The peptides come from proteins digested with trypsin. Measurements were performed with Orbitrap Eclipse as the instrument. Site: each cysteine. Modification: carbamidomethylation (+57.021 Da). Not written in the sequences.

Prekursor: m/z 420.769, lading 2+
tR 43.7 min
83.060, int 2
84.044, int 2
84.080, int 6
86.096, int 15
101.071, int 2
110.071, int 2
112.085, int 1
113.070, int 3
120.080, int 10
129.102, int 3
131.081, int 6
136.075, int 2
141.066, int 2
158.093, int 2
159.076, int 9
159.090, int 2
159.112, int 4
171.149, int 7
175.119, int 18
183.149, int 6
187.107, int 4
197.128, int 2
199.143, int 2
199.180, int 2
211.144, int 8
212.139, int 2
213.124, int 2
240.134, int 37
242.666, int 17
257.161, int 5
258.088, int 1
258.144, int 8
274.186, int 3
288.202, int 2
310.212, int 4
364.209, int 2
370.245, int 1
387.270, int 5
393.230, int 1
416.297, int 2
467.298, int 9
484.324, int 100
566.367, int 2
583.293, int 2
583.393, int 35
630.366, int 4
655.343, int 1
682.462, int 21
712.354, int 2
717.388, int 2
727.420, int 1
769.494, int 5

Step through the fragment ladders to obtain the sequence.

Converting the precursor at m/z 420.769 (2+) to neutral mass gives 839.523 Da.

We read the y series from the C-terminus, starting from water plus a proton (19.018):
y1 175.119: +156.101 = R
y2 274.186: +99.067 = V
y3 387.270: +113.084 = L/I
y4 484.324: +97.054 = P
y5 583.393: +99.069 = V
y6 682.462: +99.069 = V
y7 769.494: +87.032 = S
Delta mass, final y ion to intact peptide (MH+): 71.04 = A

With a proton (1.007) as the starting point, the b ladder from the N-terminus reads:
b2 159.076: +158.069 = a gap consistent with A + S, or G + T
b3 258.144: +99.068 = V

ASVVPLVR, calculated mass 839.523 Da, is the peptide that was matched. Note that the steps do not separate L from I.

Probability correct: 99%
Labelled peaks: [(86.10, "imm(L/I)"), (112.09, "imm(R-NH3)"), (131.08, "a2"), (141.07, "b2-H2O"), (158.09, "y1-NH3"), (159.08, "b2"), (159.11, "SV-CO internal"), (171.15, "VV-CO internal"), (175.12, "y1"), (183.15, "PL-CO internal"), (187.11, "SV internal"), (197.13, "VP internal"), (199.14, "VV internal"), (211.14, "PL internal"), (240.13, "b3-H2O"), (242.67, "y4^2"), (257.16, "y2-NH3"), (258.14, "b3"), (274.19, "y2"), (310.21, "VPL internal"), (370.25, "y3-NH3"), (387.27, "y3"), (467.30, "y4-NH3"), (484.32, "y4"), (566.37, "y5-NH3"), (583.39, "y5"), (682.46, "y6"), (769.49, "y7")]